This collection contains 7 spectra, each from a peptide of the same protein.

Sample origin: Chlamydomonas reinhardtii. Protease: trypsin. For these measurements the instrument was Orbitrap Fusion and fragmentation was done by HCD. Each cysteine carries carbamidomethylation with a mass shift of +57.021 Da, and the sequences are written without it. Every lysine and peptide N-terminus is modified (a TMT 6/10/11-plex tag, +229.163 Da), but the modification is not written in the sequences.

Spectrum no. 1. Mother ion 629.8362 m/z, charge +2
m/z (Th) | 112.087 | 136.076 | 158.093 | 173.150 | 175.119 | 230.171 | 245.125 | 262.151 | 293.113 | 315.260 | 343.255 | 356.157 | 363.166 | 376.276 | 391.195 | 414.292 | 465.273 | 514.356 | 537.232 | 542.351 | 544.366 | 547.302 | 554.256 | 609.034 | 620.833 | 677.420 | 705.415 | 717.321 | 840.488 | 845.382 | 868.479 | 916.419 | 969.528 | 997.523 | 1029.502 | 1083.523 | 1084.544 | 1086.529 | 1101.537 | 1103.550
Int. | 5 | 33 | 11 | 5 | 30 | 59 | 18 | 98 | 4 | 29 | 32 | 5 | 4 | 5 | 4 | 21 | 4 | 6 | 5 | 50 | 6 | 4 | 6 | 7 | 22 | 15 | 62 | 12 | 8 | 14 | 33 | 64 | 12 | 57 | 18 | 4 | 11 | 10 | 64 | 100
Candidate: IAQYYESR
Confidence: confident
Not ruled out: n/a
What each peak is: imm R-NH3 112.087; imm Y 136.076; y1-NH3 158.093; y1 175.119; cleaved tag 230.171; y2-NH3 245.125; y2 262.151; internal-YE 293.113; a1 315.260; b1 343.255; internal-AQY 363.166; y3 391.195; b2 414.292; a3 514.356; y4-NH3 537.232; b3 542.351; y4 554.256; prec-H2O^2+ 620.833; a4 677.420; b4 705.415; y5 717.321; a5 840.488; y6 845.382; b5 868.479; y7 916.419; a6 969.528; b6 997.523; b7 1084.544

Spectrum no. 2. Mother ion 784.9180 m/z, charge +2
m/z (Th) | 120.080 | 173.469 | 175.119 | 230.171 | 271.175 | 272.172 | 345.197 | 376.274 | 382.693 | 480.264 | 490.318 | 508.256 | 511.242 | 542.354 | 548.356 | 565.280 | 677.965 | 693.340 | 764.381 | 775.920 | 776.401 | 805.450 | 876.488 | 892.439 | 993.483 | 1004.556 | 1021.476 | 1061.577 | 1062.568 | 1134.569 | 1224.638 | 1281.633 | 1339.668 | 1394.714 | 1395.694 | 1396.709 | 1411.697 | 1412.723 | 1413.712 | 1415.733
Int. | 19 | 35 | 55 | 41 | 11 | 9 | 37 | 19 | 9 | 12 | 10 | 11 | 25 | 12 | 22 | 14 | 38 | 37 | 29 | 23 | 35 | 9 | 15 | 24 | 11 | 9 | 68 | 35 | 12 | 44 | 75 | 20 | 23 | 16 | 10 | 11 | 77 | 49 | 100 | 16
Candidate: DYGQAQELFLR
Confidence: confident
Not ruled out: n/a
What each peak is: imm F 120.080; y1 175.119; cleaved tag 230.171; y2-NH3 271.175; b1 345.197; a2 480.264; b2 508.256; y4 548.356; b3 565.280; b4 693.340; b5 764.381; prec-H2O^2+ 775.920; prec-NH3^2+ 776.401; y6 805.450; y7 876.488; b6 892.439; a7 993.483; y8 1004.556; b7 1021.476; y9 1061.577; b8 1134.569; y10 1224.638; b9 1281.633; b10 1394.714

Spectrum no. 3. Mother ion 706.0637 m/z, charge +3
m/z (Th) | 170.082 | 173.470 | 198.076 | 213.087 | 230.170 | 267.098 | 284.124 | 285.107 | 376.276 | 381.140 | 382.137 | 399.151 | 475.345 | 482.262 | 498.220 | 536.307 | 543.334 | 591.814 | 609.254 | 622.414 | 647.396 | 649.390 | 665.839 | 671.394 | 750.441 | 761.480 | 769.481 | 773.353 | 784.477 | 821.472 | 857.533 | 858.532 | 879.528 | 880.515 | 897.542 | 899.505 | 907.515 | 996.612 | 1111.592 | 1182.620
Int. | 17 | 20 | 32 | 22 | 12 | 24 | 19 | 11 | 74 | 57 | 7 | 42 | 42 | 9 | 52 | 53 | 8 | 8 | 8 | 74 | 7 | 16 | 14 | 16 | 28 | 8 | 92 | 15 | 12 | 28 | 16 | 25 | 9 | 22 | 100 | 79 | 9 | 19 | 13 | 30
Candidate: LAEQLDPDAIATICK
Confidence: confident
Not ruled out: n/a
What each peak is: cleaved tag 230.170; internal-PDA 284.124; y1 376.276; internal-DPDA 399.151; y2 536.307; b3 543.334; y3 649.390; b4 671.394; y4 750.441; b5 784.477; y5 821.472; b6 899.505; b8 1111.592; b9 1182.620

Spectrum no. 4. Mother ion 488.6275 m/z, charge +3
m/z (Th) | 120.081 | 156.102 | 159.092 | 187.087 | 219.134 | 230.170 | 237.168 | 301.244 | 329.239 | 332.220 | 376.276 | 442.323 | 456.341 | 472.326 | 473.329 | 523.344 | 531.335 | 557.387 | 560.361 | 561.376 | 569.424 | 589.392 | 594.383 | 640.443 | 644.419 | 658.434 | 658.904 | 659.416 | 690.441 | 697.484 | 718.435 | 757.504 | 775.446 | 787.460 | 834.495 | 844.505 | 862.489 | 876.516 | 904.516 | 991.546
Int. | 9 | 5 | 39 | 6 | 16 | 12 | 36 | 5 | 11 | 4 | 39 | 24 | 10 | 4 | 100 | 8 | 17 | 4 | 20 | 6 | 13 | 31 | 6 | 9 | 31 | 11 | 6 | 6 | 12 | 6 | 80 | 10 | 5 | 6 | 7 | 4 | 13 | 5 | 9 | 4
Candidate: VLFEWSPK
Confidence: confident
Not ruled out: n/a
What each peak is: imm F 120.081; imm W 159.092; cleaved tag 230.170; y2^2+ 237.168; a1 301.244; b1 329.239; y1 376.276; b2 442.323; y2 473.329; y3 560.361; b3 589.392; a4 690.441; b4 718.435; a5 876.516; b5 904.516; b6 991.546

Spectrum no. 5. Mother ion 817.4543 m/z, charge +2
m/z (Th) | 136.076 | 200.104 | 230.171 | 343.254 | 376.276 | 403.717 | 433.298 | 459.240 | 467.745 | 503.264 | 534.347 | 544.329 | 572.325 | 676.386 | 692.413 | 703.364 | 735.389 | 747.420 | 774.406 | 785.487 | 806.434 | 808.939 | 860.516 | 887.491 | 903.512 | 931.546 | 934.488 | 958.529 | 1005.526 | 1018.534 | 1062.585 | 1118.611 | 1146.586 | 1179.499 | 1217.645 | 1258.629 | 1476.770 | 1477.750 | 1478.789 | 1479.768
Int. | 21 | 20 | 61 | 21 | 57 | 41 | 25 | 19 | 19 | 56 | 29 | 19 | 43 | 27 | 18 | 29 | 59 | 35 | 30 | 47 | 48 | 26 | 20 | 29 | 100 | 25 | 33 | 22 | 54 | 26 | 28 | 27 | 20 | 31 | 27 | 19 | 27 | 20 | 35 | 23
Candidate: DNIMALAGQDK
Confidence: confident
Not ruled out: n/a
What each peak is: cleaved tag 230.171; y1 376.276; b2 459.240; a3 544.329; b3 572.325; y4 676.386; b4 703.364; y5 747.420; b5 774.406; prec-NH3^2+ 808.939; y6 860.516; b6 887.491; y7 931.546; b7 958.529; y8 1062.585; b10 1258.629

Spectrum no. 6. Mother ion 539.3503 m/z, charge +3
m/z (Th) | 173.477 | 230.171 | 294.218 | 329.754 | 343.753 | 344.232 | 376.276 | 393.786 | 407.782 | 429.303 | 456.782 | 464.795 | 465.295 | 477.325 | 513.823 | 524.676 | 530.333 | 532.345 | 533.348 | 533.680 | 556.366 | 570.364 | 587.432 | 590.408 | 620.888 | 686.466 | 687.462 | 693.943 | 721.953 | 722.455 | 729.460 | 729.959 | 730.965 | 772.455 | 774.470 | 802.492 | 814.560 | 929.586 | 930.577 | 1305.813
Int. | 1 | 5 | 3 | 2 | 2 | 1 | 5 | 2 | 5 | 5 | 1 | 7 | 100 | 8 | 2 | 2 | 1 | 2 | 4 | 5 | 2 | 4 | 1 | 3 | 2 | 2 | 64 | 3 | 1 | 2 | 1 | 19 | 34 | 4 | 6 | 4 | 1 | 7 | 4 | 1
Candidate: KVQDPLTK
Confidence: confident
Not ruled out: n/a
What each peak is: cleaved tag 230.171; b1^2+ 294.218; b2^2+ 343.753; y4^2+ 344.232; y1 376.276; b3^2+ 407.782; b4-NH3^2+ 456.782; b4^2+ 465.295; y2 477.325; b5^2+ 513.823; prec-H2O^3+ 533.348; prec-NH3^3+ 533.680; b6^2+ 570.364; b1 587.432; y3 590.408; b7^2+ 620.888; y4 687.462; y5 802.492; b3 814.560; b4 929.586

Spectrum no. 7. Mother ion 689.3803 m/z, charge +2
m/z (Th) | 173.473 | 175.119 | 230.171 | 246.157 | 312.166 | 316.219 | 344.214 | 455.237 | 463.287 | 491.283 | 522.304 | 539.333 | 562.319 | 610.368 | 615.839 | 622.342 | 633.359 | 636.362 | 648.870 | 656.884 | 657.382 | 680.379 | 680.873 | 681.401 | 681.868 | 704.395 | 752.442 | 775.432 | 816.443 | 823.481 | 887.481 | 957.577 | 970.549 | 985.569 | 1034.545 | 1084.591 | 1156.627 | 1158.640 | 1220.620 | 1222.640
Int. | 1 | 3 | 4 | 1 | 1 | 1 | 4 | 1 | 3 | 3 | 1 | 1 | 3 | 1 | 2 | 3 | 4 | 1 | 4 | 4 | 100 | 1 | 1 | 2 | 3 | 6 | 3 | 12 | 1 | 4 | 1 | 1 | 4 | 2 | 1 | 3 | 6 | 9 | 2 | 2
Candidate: NFAAAAPLM(+15.99)AR
Confidence: confident
Not ruled out: n/a
What each peak is: y1 175.119; cleaved tag 230.171; y2 246.157; a1 316.219; b1 344.214; a2 463.287; b2 491.283; y5-CH4SO 539.333; b3 562.319; y6-CH4SO 610.368; b4 633.359; prec-CH4SO^2+ 657.382; prec-H2O^2+ 680.379; prec-NH3^2+ 680.873; y7-CH4SO 681.401; b5 704.395; y8-CH4SO 752.442; b6 775.432; y8 816.443; y9-CH4SO 823.481; y9 887.481; a8 957.577; y10-CH4SO 970.549; b8 985.569; y10 1034.545

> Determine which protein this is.
Intraflagellar transport protein 144 (IFT144, A9XPA7).

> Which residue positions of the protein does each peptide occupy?
VLFEWSPK (17-24), DNIMALAGQDK (161-171), DYGQAQELFLR (743-753), LAEQLDPDAIATICK (776-790), NFAAAAPLMAR (899-909), IAQYYESR (1030-1037), KVQDPLTK (1343-1350).

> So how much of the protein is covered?
72 of 1367 residues; coverage 5%.